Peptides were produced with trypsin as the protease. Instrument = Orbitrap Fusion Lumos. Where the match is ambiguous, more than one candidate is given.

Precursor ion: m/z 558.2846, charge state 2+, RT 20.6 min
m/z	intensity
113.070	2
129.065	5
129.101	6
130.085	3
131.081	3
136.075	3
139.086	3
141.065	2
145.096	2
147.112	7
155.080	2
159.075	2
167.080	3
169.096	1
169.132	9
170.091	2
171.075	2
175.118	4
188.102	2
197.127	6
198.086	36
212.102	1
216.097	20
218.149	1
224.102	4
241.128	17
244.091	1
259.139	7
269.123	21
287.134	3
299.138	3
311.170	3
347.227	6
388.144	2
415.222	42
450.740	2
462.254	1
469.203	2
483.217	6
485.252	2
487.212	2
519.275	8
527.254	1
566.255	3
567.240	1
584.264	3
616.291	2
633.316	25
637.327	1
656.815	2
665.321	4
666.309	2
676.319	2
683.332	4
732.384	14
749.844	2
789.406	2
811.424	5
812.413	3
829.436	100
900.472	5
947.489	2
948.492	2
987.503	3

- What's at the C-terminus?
  Lysine (K).

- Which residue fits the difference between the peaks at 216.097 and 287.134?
  The spacing of 71.037 matches alanine (A), whose residue mass is 71.037.

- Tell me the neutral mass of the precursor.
  It comes to 1114.555 Da, via (m/z − 1.00728) × 2.

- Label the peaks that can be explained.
  m/z 147.112: y1 +K
m/z 347.227: y3 +TV
m/z 462.254: y4 +D
m/z 519.275: y5 +G
m/z 633.316: y6 +N
m/z 732.384: y7 +V
m/z 829.436: y8 +P
m/z 415.222: y8++
m/z 900.472: y9 +A
m/z 450.740: y9++
m/z 987.503: y10 +S
m/z 129.065: b2 +AG
m/z 216.097: b3 +S
m/z 287.134: b4 +A
m/z 129.101: y1-H2O
m/z 130.085: y1-NH3
m/z 616.291: y6-NH3
m/z 811.424: y8-H2O
m/z 812.413: y8-NH3
m/z 485.252: y10-H2O++
m/z 198.086: b3-H2O
m/z 269.123: b4-H2O
m/z 188.102: a3
m/z 259.139: a4
m/z 131.081: internal SA-CO
m/z 141.065: internal SA-H2O
m/z 159.075: internal SA
m/z 169.096: internal AP
m/z 169.132: internal PV-CO
m/z 197.127: internal PV
m/z 311.170: internal PVN
m/z 388.144: internal NGDT
m/z 483.217: internal PVNGD
m/z 584.264: internal PVNGDT

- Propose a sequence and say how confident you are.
  AGSAPVNGDTVK
Est. probability: 99%

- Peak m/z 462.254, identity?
  m/z 462.254 is labelled y4, which refers to the last 4 residues (DTVK), charge 1+.

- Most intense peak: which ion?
  The peak at m/z 829.436 comes from y8, that is, the last 8 residues (PVNGDTVK), charge 1+.